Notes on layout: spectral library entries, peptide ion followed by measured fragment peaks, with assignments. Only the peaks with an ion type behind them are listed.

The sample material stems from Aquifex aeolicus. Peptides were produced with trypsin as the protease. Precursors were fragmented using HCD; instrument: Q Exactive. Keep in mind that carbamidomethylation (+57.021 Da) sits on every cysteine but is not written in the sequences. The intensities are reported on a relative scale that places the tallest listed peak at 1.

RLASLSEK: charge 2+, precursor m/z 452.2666
```text
173.13 -- 0.09 "int(SL-CO)"
183.11 -- 0.02 "int(SL-H2O)"
199.07 -- 0.05 "int(SE-H2O)"
201.12 -- 0.04 "int(SL)"
217.08 -- 0.04 "int(SE)"
258.15 -- 0.29 "y2-H2O"
276.16 -- 0.14 "y2"
305.69 -- 0.04 "b6-H2O²⁺"
309.16 -- 0.02 "y6-NH3²⁺"
341.23 -- 0.04 "b3"
345.18 -- 0.04 "y3-H2O"
363.19 -- 0.19 "y3"
410.25 -- 0.04 "b4-H2O"
428.26 -- 0.16 "b4"
443.26 -- 0.34 "parent-H2O²⁺"
443.76 -- 0.24 "parent-NH3²⁺"
476.27 -- 0.03 "y4"
513.35 -- 0.22 "a5"
541.35 -- 0.40 "b5"
563.30 -- 0.04 "y5"
600.38 -- 0.14 "a6"
610.37 -- 0.27 "b6-H2O"
628.38 -- 0.59 "b6"
634.34 -- 0.05 "y6"
729.43 -- 0.56 "y7-H2O"
739.42 -- 0.06 "b7-H2O"
740.40 -- 0.09 "b7-NH3"
747.43 -- 0.05 "y7"
757.42 -- 1.00 "b7"
```
Reliability: 0.99

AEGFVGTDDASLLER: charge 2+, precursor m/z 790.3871
```text
173.09 -- 0.09 "a2"
175.12 -- 0.07 "y1"
177.10 -- 0.08 "int(GF-CO)"
201.09 -- 0.23 "b2"
205.10 -- 0.06 "int(GF)"
219.15 -- 0.09 "int(FV-CO)"
227.18 -- 0.04 "int(LL)"
247.14 -- 0.04 "int(FV)"
258.11 -- 0.24 "b3"
304.16 -- 0.10 "y2"
334.14 -- 0.06 "int(EGF)"
377.18 -- 0.30 "a4"
405.18 -- 0.10 "b4"
417.25 -- 0.07 "y3"
476.25 -- 0.09 "a5"
504.25 -- 0.06 "b5"
579.30 -- 0.05 "y11-H2O²⁺"
617.36 -- 0.04 "y5"
688.40 -- 0.14 "y6"
803.42 -- 0.10 "y7"
918.45 -- 0.15 "y8"
1019.51 -- 0.16 "y9"
1058.52 -- 0.09 "y10-H2O"
1076.52 -- 1.00 "y10"
1175.59 -- 0.42 "y11"
1379.69 -- 0.04 "y13"
```
Reliability: 0.99

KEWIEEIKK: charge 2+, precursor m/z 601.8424
```text
240.13 -- 0.71 "b2-H2O"
241.12 -- 0.25 "b2-NH3"
275.21 -- 0.34 "y2"
388.29 -- 0.26 "y3"
558.26 -- 0.30 "int(EWIE)"
593.32 -- 0.71 "parent-NH3²⁺"
646.38 -- 0.50 "y5"
759.46 -- 0.33 "y6"
815.39 -- 0.33 "b6"
928.48 -- 0.57 "b7"
945.54 -- 1.00 "y7"
1056.57 -- 0.30 "b8"
1074.59 -- 0.97 "y8"
```
Reliability: 0.99

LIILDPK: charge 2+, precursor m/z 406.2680
```text
199.18 -- 0.60 "a2"
226.15 -- 0.10 "y2-H2O"
227.14 -- 0.01 "y2-NH3"
227.18 -- 0.27 "b2"
244.17 -- 1.00 "y2"
340.26 -- 0.03 "b3"
342.20 -- 0.08 "int(ILD)"
359.19 -- 0.05 "y3"
455.28 -- 0.02 "int(IILD)"
472.28 -- 0.06 "y4"
585.36 -- 0.42 "y5"
698.44 -- 0.08 "y6"
```
Reliability: 0.99